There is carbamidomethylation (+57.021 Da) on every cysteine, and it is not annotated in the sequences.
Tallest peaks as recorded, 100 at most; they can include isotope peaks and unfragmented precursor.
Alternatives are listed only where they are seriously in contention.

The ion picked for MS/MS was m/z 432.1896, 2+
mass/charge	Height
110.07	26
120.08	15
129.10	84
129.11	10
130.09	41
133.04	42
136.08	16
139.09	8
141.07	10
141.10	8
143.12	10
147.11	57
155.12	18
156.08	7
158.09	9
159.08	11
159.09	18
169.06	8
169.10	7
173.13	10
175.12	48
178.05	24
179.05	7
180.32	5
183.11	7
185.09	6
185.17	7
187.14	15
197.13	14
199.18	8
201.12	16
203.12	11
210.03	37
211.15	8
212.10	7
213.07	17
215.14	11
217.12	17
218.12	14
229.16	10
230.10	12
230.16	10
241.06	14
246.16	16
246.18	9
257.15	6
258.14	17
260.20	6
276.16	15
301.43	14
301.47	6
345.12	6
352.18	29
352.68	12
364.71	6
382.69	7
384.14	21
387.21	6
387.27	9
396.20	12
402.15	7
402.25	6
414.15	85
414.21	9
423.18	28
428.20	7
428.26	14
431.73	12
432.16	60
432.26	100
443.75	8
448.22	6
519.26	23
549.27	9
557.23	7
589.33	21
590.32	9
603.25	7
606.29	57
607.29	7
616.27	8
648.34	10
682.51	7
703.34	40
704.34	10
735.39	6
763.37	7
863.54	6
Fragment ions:
y1 +K 147.11
y2 +E 276.16
y4 +GW 519.26
y5 +S 606.29
y6 +P 703.34
y6(2+) 352.18
b3 +CPS 345.12
y1-H2O 129.10
y1-NH3 130.09
y2-H2O 258.14
a1 133.04
a2 230.10
prec-H2O(2+) 423.18
W immonium 159.09
y6(2+) M+1 352.68
y5 M+1 607.29
y6 M+1 704.34
Proposed peptide: CPSGWEK
Est. probability: 0.95
Modifications: only the fixed ones | Calculated monoisotopic mass: 862.3643 Da | Mass error: +0.4 ppm | From protein: Ladderlectin (eslec, A0AC58JG59) | Location: 28-34 | Species: Danio rerio | Measured neutral mass: 862.365 Da | Order not fixed by the main ion series: G4-W5

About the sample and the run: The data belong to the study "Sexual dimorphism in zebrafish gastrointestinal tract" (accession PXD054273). The biological material was derived from Danio rerio. Conditions of this sample: material: gastrointestinal tract. The proteins underwent trypsin digestion. Data were collected with HCD fragmentation on Q Exactive HF.